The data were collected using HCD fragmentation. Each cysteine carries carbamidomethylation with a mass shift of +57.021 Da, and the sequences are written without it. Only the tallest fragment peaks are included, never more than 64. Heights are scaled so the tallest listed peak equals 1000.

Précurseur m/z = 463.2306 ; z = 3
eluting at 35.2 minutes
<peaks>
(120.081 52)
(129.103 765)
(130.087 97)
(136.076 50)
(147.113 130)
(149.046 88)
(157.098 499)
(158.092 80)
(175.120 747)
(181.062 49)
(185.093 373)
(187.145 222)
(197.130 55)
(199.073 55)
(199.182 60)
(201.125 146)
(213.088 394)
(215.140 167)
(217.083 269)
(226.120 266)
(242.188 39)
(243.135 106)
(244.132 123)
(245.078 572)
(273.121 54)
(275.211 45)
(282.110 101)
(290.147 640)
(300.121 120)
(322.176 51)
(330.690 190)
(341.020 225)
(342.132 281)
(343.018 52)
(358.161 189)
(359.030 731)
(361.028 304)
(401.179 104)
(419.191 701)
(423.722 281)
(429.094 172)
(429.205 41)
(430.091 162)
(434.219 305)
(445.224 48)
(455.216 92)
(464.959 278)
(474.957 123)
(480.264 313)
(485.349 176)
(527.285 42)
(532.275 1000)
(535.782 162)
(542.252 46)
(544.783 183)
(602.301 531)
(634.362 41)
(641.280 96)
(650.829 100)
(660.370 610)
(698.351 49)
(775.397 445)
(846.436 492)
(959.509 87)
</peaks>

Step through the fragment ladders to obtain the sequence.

Converting the precursor at m/z 463.2306 (3+) to neutral mass gives 1386.670 Da.

y series, read from the C-terminus, beginning at water plus a proton (19.018):
y1 175.120: +156.102 = R
y2 290.147: +115.027 = D
y3 419.191: +129.044 = E
y4 532.275: +113.084 = L/I
y5 660.370: +128.095 = K
y6 775.397: +115.027 = D
y7 846.436: +71.039 = A
Remaining mass between the last y ion and MH+: 541.24 = a gap, not read here

b ions read from the N-terminal end; the starting point is a proton (1.007):
b2 185.093: +184.086 = a gap, perhaps P + S
b3 300.121: +115.028 = D
b5 542.252: +242.131 = a gap, perhaps E + L/I, or K + N

From these steps alone: [gap 184.086]D[gap 242.131]ADKLEDR. Leu and Ile weigh the same, so both are written L.

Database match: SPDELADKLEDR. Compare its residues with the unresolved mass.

Gap 184.086 -> SP (184.085)
Gap 242.131 -> EL (242.127)
Its calculated mass is 1386.663 Da, and the precursor gives 1386.670.

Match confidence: high, 99%
Labelled peaks:
| m/z | ion |
|---|---|
| 157.098 | a2 |
| 158.092 | y1-NH3 |
| 175.120 | y1 |
| 185.093 | b2 |
| 213.088 | PD internal |
| 215.140 | EL-CO internal |
| 217.083 | DE-CO internal |
| 242.188 | KL internal |
| 243.135 | EL internal |
| 244.132 | DK internal |
| 245.078 | DE internal |
| 273.121 | y2-NH3 |
| 282.110 | b3-H2O |
| 290.147 | y2 |
| 300.121 | b3 |
| 322.176 | y5-NH3(2+) |
| 330.690 | y5(2+) |
| 342.132 | PDE internal |
| 358.161 | DEL internal |
| 401.179 | y3-H2O |
| 419.191 | y3 |
| 423.722 | y7(2+) |
| 434.219 | y11(3+) |
| 455.216 | PDEL internal |
| 480.264 | y8(2+) |
| 532.275 | y4 |
| 535.782 | y9-H2O(2+) |
| 542.252 | b5 |
| 544.783 | y9(2+) |
| 602.301 | y10(2+) |
| 641.280 | PDELAD internal |
| 650.829 | y11(2+) |
| 660.370 | y5 |
| 775.397 | y6 |
| 846.436 | y7 |